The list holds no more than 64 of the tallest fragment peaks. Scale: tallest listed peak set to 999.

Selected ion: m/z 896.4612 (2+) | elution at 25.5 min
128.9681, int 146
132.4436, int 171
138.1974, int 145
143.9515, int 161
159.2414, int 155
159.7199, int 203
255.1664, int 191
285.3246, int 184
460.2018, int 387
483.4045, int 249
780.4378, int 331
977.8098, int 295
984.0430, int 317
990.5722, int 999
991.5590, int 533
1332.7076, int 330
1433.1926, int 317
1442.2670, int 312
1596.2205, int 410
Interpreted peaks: 990.5722 is y8, 460.2018 is b5, 780.4378 is y6, 1332.7076 is y11
Peptide call: SESGVINDPIFIHAHR - 0.60
Neutral mass: 1790.908 Da

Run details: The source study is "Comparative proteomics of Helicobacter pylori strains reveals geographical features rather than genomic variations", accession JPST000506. Sample conditions: organism: Helicobacter pylori. Protein cleavage by trypsin.